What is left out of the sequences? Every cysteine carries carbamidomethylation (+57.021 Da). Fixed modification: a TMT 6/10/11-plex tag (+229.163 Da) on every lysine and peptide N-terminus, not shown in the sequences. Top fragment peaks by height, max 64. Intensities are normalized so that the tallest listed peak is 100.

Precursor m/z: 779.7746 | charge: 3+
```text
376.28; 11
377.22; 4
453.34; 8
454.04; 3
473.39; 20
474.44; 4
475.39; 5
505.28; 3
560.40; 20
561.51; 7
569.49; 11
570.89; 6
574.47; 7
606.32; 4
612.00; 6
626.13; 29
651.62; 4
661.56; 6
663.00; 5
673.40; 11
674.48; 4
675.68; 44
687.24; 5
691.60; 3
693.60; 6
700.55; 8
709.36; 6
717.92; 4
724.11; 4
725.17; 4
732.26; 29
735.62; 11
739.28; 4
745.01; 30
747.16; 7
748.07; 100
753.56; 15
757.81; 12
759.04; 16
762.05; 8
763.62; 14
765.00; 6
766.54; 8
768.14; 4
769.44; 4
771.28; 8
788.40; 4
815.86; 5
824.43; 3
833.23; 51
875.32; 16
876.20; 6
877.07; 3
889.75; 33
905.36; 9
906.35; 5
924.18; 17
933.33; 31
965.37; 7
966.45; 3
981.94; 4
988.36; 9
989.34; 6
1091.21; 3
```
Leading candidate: IVEQGHEDLVLSDISPK - very strong
Formula: C98[13C]8H175N23[15N]2O33 | Calculated monoisotopic mass: 2336.2993 Da | Share of listed intensity explained: 46% | Backbone bonds with an ion: 9 of 16 | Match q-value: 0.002 | Organism: Homo sapiens | Order not fixed by the main ion series: I1-D8
Peak annotations: 376.28 [y1] | 473.39 [y2] | 474.44 [y2 13C] | 560.40 [y3] | 561.51 [y3 13C] | 569.49 [b8++] | 626.13 [b9++] | 673.40 [y4] | 674.48 [y4 13C] | 675.68 [b10++] | 732.26 [b11++] | 766.54 [b12-H2O++] | 788.40 [y5] | 833.23 [b13++] | 889.75 [b14++] | 924.18 [b15-H2O++] | 933.33 [b15++] | 988.36 [y7] | 989.34 [y7 13C]

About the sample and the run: The sample was sourced from Homo sapiens. Sample details: run type: fraction series; material: hiPSC-derived pancreatic endocrine cells and adult pancreatic islets (mixed in TMT pool); extract: basic pH reversed-phase peptide fraction. Digestion: trypsin. Instrument: Orbitrap Fusion; fragmentation: CID. Low-resolution MS/MS; allow 0.5 m/z on fragment masses.